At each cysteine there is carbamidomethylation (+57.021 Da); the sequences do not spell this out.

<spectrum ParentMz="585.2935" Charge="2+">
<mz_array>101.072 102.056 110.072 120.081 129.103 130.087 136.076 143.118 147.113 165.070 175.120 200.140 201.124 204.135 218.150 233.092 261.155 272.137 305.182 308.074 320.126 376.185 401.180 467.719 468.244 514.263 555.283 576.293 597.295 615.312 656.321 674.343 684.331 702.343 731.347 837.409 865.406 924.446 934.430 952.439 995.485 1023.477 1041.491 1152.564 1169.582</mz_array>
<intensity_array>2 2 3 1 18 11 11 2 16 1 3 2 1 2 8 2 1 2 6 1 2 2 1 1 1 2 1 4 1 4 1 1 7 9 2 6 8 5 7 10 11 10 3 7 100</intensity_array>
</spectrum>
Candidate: RDELTSYSAK (secure)
Elemental formula: C49H80N14O19
Monoisotopic mass: 1168.5724 Da
Matched intensity: 88%
Bonds covered: 8 of 9
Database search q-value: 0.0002
Observed mass: 1168.572 Da
Residues the ladder does not order: R1-D2
Explained peaks: 102.056 = imm(E); 129.103 = y1-H2O; 130.087 = y1-NH3; 136.076 = imm(Y); 147.113 = y1; 200.140 = y2-H2O; 201.124 = y2-NH3; 218.150 = y2; 272.137 = b2; 305.182 = y3; 401.180 = b3; 467.719 = b8-H2O(2+); 468.244 = y4; 514.263 = b4; 555.283 = y5; 576.293 = parent-H2O(2+); 597.295 = b5-H2O; 615.312 = b5; 656.321 = y6; 684.331 = b6-H2O; 702.343 = b6; 837.409 = a7; 865.406 = b7; 924.446 = a8; 934.430 = b8-H2O; 952.439 = b8; 995.485 = a9; 1023.477 = b9; 1169.582 = parent

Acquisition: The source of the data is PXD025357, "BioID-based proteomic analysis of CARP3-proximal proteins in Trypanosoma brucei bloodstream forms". The sample derives from Trypanosoma brucei. The protease used was trypsin. The instrument was Q Exactive. Multiply charged fragments may be listed at their singly charged m/z, since the data were charge-deconvoluted.